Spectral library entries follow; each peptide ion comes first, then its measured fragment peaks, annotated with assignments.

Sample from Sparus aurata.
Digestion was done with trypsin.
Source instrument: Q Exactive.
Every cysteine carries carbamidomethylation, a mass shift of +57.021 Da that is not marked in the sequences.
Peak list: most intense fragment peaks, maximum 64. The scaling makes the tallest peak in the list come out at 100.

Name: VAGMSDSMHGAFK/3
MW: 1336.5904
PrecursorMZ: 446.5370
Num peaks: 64
101.071 5
102.055 4
104.053 32 M immonium
110.071 16 H immonium
113.071 38
120.080 19 F immonium
129.065 5
129.102 33 y1-H2O
130.086 14 y1-NH3
136.075 23
143.117 41 a2
147.112 22 y1
149.023 53
149.044 5
161.073 19
167.033 12
167.054 28
168.053 6
169.051 4
171.112 19 b2
173.127 10
175.118 12
185.164 40
189.068 12
201.122 4
203.065 4
213.158 12
223.062 5
225.042 8
226.041 4
228.133 7 b3
233.163 3
249.158 10
272.133 4
277.153 4 y2-NH3
288.201 3
294.180 9 y2
342.016 5
343.014 3
343.995 4
359.026 44
360.026 100
361.023 63
402.243 12
422.237 13 y4
428.304 3
430.087 9
431.084 6
490.216 11 y9++
515.327 10
558.195 4
559.295 11 y5
584.245 3 y11++
584.748 3 y11++ isotope
630.352 3
678.389 48
686.253 5
690.335 4 y6
777.363 10 y7
777.452 5
833.318 4
892.392 9 y8
961.414 3 y9-H2O
979.424 23 y9
Certainty: firm, 99%

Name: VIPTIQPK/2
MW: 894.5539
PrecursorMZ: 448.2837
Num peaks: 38
64.168 9
69.110 9
70.066 75 P immonium
70.718 13
72.081 39 V immonium
72.922 9
73.570 11
80.076 10
81.997 10
84.884 9
86.097 100 L/I immonium
92.652 32
92.656 30
101.071 13 Q immonium
101.454 11
102.055 10
102.978 9
110.497 14
121.263 12
134.419 12
149.023 25
162.218 11
171.113 15 internal-PT-CO
173.128 12
185.165 71 a2
199.108 15 internal-PT
212.366 10
242.149 13 internal-IQ
243.418 11
244.165 18 y2
288.393 10
311.114 10
342.207 27 y6++
440.251 15 internal-PTIQ
443.847 11
485.307 18 y4
586.357 19 y5
683.405 15 y6
Certainty: firm, 98%